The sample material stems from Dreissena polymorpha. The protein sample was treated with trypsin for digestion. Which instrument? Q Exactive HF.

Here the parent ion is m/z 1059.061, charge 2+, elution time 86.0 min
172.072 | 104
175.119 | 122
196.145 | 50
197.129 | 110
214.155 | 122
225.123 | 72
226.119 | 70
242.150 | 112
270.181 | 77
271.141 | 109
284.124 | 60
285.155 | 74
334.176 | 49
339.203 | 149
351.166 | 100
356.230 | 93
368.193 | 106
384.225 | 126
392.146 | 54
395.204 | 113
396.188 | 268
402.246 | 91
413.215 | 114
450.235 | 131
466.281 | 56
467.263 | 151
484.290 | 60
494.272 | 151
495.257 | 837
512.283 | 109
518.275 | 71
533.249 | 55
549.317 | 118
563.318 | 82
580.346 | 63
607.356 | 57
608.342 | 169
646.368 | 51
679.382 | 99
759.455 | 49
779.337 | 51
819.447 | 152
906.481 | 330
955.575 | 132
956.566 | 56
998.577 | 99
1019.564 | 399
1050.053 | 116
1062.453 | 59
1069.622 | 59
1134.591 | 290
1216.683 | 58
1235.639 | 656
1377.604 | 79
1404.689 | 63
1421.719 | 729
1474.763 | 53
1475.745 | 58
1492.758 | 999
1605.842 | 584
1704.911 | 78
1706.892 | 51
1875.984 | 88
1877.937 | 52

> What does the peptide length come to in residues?
It contains 20 residues.

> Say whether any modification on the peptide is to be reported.
None to report.

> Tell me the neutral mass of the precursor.
2116.107 Da, the result of (m/z minus 1.00728) times 2.

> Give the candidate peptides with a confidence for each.
QLGNVIAWTDISGNVFGAVR
Estimated confidence: 99%
Also possible: -

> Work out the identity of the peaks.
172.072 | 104 internal GN
175.119 | 122 y1
196.145 | 50 none
197.129 | 110 none
214.155 | 122 a2
225.123 | 72 b2-NH3
226.119 | 70 none
242.150 | 112 b2
270.181 | 77 none
271.141 | 109 internal GNV
284.124 | 60 none
285.155 | 74 internal LGN
334.176 | 49 none
339.203 | 149 none
351.166 | 100 none
356.230 | 93 none
368.193 | 106 none
384.225 | 126 internal LGNV
392.146 | 54 none
395.204 | 113 b4-H2O
396.188 | 268 b4-NH3
402.246 | 91 y4
413.215 | 114 b4
450.235 | 131 none
466.281 | 56 none
467.263 | 151 none
484.290 | 60 a5
494.272 | 151 b5-H2O
495.257 | 837 b5-NH3
512.283 | 109 b5
518.275 | 71 none
533.249 | 55 none
549.317 | 118 y5
563.318 | 82 none
580.346 | 63 none
607.356 | 57 b6-H2O
608.342 | 169 b6-NH3
646.368 | 51 none
679.382 | 99 b7-NH3
759.455 | 49 none
779.337 | 51 none
819.447 | 152 y8
906.481 | 330 y9
955.575 | 132 none
956.566 | 56 none
998.577 | 99 none
1019.564 | 399 y10
1050.053 | 116 prec-H2O++
1062.453 | 59 none
1069.622 | 59 none
1134.591 | 290 y11
1216.683 | 58 none
1235.639 | 656 y12
1377.604 | 79 none
1404.689 | 63 y13-NH3
1421.719 | 729 y13
1474.763 | 53 none
1475.745 | 58 none
1492.758 | 999 y14
1605.842 | 584 y15
1704.911 | 78 y16
1706.892 | 51 none
1875.984 | 88 y18
1877.937 | 52 none

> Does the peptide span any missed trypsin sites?
No.